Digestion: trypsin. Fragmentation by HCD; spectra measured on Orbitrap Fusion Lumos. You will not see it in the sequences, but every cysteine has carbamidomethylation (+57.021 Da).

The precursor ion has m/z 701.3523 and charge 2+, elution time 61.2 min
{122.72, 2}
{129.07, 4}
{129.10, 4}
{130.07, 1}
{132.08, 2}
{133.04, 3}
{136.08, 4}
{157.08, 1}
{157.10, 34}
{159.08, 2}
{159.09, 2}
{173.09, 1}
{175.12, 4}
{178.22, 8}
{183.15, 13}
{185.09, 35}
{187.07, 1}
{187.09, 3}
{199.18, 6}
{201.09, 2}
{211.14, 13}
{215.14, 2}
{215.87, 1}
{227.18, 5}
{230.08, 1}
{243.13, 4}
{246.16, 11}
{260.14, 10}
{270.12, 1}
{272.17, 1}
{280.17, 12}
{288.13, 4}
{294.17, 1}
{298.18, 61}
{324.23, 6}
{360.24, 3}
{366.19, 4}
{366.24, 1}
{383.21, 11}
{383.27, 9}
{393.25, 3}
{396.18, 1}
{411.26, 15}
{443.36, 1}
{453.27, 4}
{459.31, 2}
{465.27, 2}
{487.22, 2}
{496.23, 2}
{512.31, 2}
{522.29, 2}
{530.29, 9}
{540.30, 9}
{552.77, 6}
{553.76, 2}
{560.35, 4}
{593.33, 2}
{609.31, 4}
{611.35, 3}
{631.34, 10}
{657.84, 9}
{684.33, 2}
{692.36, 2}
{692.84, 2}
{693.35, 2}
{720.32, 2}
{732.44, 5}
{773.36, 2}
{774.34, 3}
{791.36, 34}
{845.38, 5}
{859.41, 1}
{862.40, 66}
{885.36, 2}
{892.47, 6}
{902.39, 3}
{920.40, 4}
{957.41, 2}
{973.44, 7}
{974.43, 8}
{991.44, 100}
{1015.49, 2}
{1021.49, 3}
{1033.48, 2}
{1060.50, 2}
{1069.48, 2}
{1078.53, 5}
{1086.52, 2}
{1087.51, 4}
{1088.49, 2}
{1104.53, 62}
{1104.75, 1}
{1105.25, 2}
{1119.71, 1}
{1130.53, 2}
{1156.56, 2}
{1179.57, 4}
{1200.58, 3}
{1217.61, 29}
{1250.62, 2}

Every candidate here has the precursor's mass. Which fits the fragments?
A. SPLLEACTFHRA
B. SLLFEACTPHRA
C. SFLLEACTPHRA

Final answer: A, SPLLEACTFHRA. b and y ions that find a matching peak: 19 for A, 5 for B and 4 for C.

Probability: 99%
Peak annotations: 991.44 y(8); 862.40 y(7); 1104.53 y(9); 298.18 b(3); 185.09 b(2); 791.36 y(6); 157.10 a(2); 1217.61 y(10); 411.26 b(4); 211.14 int. PL; 183.15 int. PL-CO; 280.17 b(3)-H2O; 246.16 y(2); 383.21 y(3); 631.34 y(5); 540.30 b(5); 383.27 a(4); 657.84 y(11)++; 530.29 y(4); 974.43 y(8)-NH3; 973.44 y(8)-H2O; 552.77 y(9)++; 199.18 int. LL-CO; 324.23 int. PLL; 845.38 y(7)-NH3; 227.18 int. LL; 453.27 int. PLLE; 243.13 int. LE; 609.31 y(10)++; 1087.51 y(9)-NH3; 366.19 y(3)-NH3; 133.04 imm(C(cam)); 1200.58 y(10)-NH3; 774.34 y(6)-NH3; 393.25 b(4)-H2O; 593.33 b(6)-H2O; 512.31 a(5); 496.23 y(8)++; 693.35 prec-NH3++ 13C; 1086.52 y(9)-H2O; 522.29 b(5)-H2O; 1156.56 b(10); 201.09 int. EA; 773.36 y(6)-H2O; 692.84 prec-NH3++; 215.14 int. LE-CO; 487.22 y(8)-H2O++; 173.09 int. EA-CO; 396.18 y(6)++; 294.17 int. HR